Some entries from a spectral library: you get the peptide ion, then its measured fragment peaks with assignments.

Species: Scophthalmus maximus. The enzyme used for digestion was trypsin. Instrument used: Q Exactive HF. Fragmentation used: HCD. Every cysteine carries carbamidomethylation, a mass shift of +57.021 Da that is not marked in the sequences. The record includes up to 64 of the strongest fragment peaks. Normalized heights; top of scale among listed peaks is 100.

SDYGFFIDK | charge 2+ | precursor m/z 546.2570
```
115.050/2.6
115.087/17.6
120.081/14.9 imm. F
129.102/10.3 y1-H2O
130.086/7.5 y1-NH3
136.076/35.2 imm. Y
143.081/11.7
147.113/18.5 y1
157.061/10.4
175.072/7.8 a2
175.087/2.9
175.120/2.5
185.165/11.0
197.129/2.9
199.108/18.2
201.124/2.6
203.066/10.7 b2
204.134/4.9
213.160/7.1
214.156/3.0
227.102/24.9
233.164/6.2
242.150/39.8
251.104/3.0
260.197/5.1
261.161/4.2
262.141/6.2 y2
283.146/2.5
306.162/3.0
313.224/10.8
332.164/2.9
341.218/11.0
352.167/3.9
358.145/6.9
375.224/4.7 y3
426.309/3.9
454.304/2.8
465.746/4.2
471.228/3.4
474.748/100.0
475.163/2.5
478.265/7.4
490.225/20.6
522.291/5.0 y4
558.268/2.5
591.351/8.7
637.294/44.0
660.403/5.1
669.364/6.4 y5
671.296/4.3
689.303/4.8
718.341/3.2
722.394/37.4
726.382/19.9 y6
727.376/6.4
750.378/52.4
758.369/9.4
779.405/3.1
780.394/3.1
831.424/5.2
849.448/18.5
851.437/29.8
889.444/15.6 y7
948.493/19.1
```
P(correct): 0.99

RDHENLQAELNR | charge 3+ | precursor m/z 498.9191
```
110.071/23.4 imm. H
115.087/5.2
120.081/8.3
129.102/14.3
130.087/6.3
136.075/7.9
147.113/8.8
171.149/53.7
175.119/18.2 y1
185.165/33.6
187.143/7.0
197.129/4.8
199.144/23.4
213.162/6.2
215.140/6.0
230.115/4.3
233.131/8.3
234.146/9.6
244.095/4.2
269.625/4.9 b4^2
326.643/23.4 b5^2
343.165/4.4
369.187/7.2
383.185/10.2 b6^2
402.250/4.5 y3
409.199/5.2 b3
447.220/5.3 b7^2
448.722/4.5
449.750/4.8
457.248/9.2
466.735/4.8
482.273/8.8
489.250/6.2
489.745/38.2
493.251/6.0 p-NH3^3
531.289/6.9 y4
556.324/10.4
602.326/26.8 y5
652.282/8.3 b5
653.817/4.8
654.312/5.4
655.355/4.4
685.369/4.2
697.318/10.0
697.816/10.2
698.331/4.7
713.354/8.7 y6-NH3
719.350/17.8
730.386/12.8 y6
731.400/6.4
735.304/6.6
737.373/5.7 a6
742.382/8.6
744.329/7.3
745.359/6.2
754.361/6.8
765.363/9.8 b6
782.391/19.3
783.353/27.6
799.405/100.0
859.364/7.1
882.443/5.7
883.444/6.5
898.477/8.1
```
P(correct): 0.99

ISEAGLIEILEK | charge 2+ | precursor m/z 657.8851
```
110.071/14.3
120.081/100.0
129.102/22.4 y1-H2O
130.086/7.0 y1-NH3
136.076/20.0
143.118/9.0
147.113/14.6 y1
156.077/14.4
157.133/7.3
159.091/7.4
173.129/14.7 a2
175.119/22.0
183.113/7.6 b2-H2O
185.093/11.6
185.129/8.2
189.087/9.8
199.181/13.8
201.124/34.4 b2
205.100/10.9
217.083/9.4
221.104/9.5
227.176/10.4
229.118/17.3
242.150/7.4 internal AGL
249.097/30.8
261.156/7.4
267.150/7.4
312.158/9.5 b3-H2O
318.145/11.0
342.204/7.8
348.167/12.6
376.186/7.0
489.266/9.8
602.349/11.2
631.361/10.5 y5
632.386/7.9
648.836/7.4
703.433/11.3
707.422/7.7
715.433/9.8
727.404/7.7
744.453/10.4 y6
745.442/7.0
798.435/14.0
817.437/11.3
822.455/16.6
831.495/11.4
866.465/18.0
903.471/7.6
914.558/27.3 y8
915.538/16.2
951.498/10.4
965.527/13.3
966.535/21.5
978.562/10.8
985.590/22.0 y9
1007.510/14.3
1008.522/31.6
1037.521/7.1
1065.601/12.1
1114.633/12.2 y10
1201.675/19.0 y11
1258.614/7.0
1274.589/8.0
```
P(correct): 0.90

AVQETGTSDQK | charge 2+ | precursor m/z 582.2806
```
129.102/29.4 y1-H2O
130.086/9.7 y1-NH3
143.118/100.0 a2
147.113/28.1 y1
171.113/42.8 b2
225.968/20.5
227.067/16.6
234.145/16.6
245.080/17.5
258.109/17.5 internal QE
258.146/17.5 y2-NH3
270.791/8.7
275.171/32.9 y2
297.155/9.2
299.171/25.5 b3
385.630/11.1
390.201/10.9 y3
397.170/8.7
416.196/39.5
427.435/8.4
459.708/9.5
477.229/25.0 y4
479.709/18.0
482.185/11.1
488.225/76.0 y9-H2O^2
535.234/18.6
549.737/37.0
578.276/16.8 y5
635.299/42.7 y6
646.272/16.4
663.290/19.0
719.279/10.3
734.335/17.1
736.346/69.7 y7
831.376/47.5
847.389/12.7
848.367/11.9 y8-NH3
865.386/64.5 y8
919.415/10.5
975.425/16.9 y9-H2O
976.427/41.7 y9-NH3
993.440/45.2 y9
```
P(correct): 0.99

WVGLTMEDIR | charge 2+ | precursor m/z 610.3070
```
114.951/4.7
120.081/17.7
129.066/5.4
129.102/7.0
130.066/6.1
136.076/10.9
157.133/52.1
159.091/16.3 imm. W
175.119/13.3 y1
185.128/40.6
185.162/7.9
187.070/14.0
191.118/23.6
201.123/12.3
213.161/5.4
219.113/22.1
229.119/5.9
241.134/10.8
242.150/16.8
258.111/11.1
258.160/40.4 a2
276.168/5.9
286.147/12.9
287.145/5.0
288.203/18.8 y2
343.192/7.7
357.177/7.1
359.203/5.1
371.189/13.0
372.197/6.5
407.208/7.3
442.265/6.9
460.254/9.3
500.779/10.4
520.292/17.5
573.340/8.6
601.326/7.0
629.401/5.6
635.315/26.6
636.321/30.7
663.314/6.5 y5
748.402/38.7
749.405/60.1
759.406/6.5
764.362/14.9 y6
771.436/6.7
772.441/8.5
820.444/6.3
846.449/15.1
847.470/19.7
848.474/47.8
877.446/6.3 y7
886.467/25.4
887.465/44.1
934.466/73.6 y8
943.556/10.1
977.513/12.7
999.544/6.1
1000.553/19.6
1008.502/5.8
1033.537/36.2 y9
1034.538/100.0
1104.572/4.8
1105.577/33.4
```
P(correct): 0.90